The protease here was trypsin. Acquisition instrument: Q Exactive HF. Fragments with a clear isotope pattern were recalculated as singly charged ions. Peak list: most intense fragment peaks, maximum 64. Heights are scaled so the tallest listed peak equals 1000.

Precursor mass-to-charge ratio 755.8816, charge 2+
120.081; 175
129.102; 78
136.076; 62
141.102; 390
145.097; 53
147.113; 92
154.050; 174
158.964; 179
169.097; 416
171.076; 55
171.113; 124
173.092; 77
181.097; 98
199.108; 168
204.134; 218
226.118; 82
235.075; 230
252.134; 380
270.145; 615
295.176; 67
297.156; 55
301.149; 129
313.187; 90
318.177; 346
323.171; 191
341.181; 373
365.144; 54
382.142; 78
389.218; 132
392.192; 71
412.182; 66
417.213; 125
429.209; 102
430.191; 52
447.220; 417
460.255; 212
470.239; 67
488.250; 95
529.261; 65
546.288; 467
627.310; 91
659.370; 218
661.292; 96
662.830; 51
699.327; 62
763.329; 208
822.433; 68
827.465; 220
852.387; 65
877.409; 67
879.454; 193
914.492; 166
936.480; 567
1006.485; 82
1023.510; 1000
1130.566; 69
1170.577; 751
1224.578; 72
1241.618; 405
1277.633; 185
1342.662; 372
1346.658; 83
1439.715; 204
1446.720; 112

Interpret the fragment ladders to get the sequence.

The precursor sits at m/z 755.8816 with charge 2+, so the neutral mass is 1509.749 Da.

y series, read from the C-terminus, beginning at water plus a proton (19.018):
y1 147.113: +128.095 = K
y2 204.134: +57.021 = G
y3 318.177: +114.043 = N
y4 447.220: +129.043 = E
y5 546.288: +99.068 = V
y6 659.370: +113.082 = L/I
y7 822.433: +163.063 = Y
y8 879.454: +57.021 = G
y9 936.480: +57.026 = G
y10 1023.510: +87.030 = S
y11 1170.577: +147.067 = F
y12 1241.618: +71.041 = A
y13 1342.662: +101.044 = T
y14 1439.715: +97.053 = P
Intact peptide (MH+) less the final y ion: 71.04 = A

b ladder, starting at 1.007 for a proton, read from the N-terminus:
b2 169.097: +168.090 = a gap that could be A + P
b3 270.145: +101.048 = T
b4 341.181: +71.036 = A
b5 488.250: +147.069 = F
b 852.387: +364.137 = residues left unassigned

The matched peptide is APTAFSGGYIVENGK, calculated mass 1509.746 Da. The masses do not tell L from I, so that choice is not read from the ladders.

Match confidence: 99%
Peak annotations:
  147.113 y1
  204.134 y2
  318.177 y3
  447.220 y4
  546.288 y5
  659.370 y6
  822.433 y7
  879.454 y8
  936.480 y9
  1023.510 y10
  1170.577 y11
  1241.618 y12
  1342.662 y13
  1439.715 y14
  169.097 b2
  270.145 b3
  341.181 b4
  488.250 b5
  852.387 b9
  129.102 y1-H2O
  301.149 y3-NH3
  429.209 y4-H2O
  430.191 y4-NH3
  529.261 y5-NH3
  1006.485 y10-NH3
  1224.578 y12-NH3
  662.830 y13-H2O(2+)
  252.134 b3-H2O
  323.171 b4-H2O
  470.239 b5-H2O
  141.102 a2
  313.187 a4
  460.255 a5
  145.097 internal TA-CO
  171.113 internal PT-CO
  173.092 internal TA
  181.097 internal PT-H2O
  199.108 internal PT
  365.144 internal SGGY
  417.213 internal PTAF
  120.081 imm F
  136.076 imm Y